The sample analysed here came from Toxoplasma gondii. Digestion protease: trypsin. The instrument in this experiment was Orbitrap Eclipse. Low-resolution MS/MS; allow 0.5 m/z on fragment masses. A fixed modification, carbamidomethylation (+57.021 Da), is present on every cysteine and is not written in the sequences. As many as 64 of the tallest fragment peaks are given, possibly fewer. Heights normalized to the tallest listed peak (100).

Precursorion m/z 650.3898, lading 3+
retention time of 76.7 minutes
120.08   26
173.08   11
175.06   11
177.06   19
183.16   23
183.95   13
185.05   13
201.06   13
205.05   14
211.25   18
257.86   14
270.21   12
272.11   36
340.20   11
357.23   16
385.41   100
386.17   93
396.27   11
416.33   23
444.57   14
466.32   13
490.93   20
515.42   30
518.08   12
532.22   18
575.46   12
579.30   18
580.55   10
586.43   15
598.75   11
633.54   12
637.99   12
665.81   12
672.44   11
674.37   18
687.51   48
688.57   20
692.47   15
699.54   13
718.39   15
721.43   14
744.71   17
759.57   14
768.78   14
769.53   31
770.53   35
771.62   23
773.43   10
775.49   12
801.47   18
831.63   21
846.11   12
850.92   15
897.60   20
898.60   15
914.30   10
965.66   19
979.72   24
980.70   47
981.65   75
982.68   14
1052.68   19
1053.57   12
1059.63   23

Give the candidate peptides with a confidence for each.
IRPVILTGDSPLTAVAVAR (0.99)

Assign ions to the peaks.
b2 (270.21), y4 (416.33), b4 (466.32), y5 (515.42), b11^2+ (575.46), y6 (586.43), y7 (687.51), y7 M+1 (688.57), b6 (692.47), y9 (897.60), b9 (965.66), b10 (1052.68), b10 M+1 (1053.57)

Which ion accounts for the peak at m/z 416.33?
m/z 416.33 is due to y4, that is, the last 4 residues (AVAR), charge 1+.

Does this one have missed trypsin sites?
No missed sites.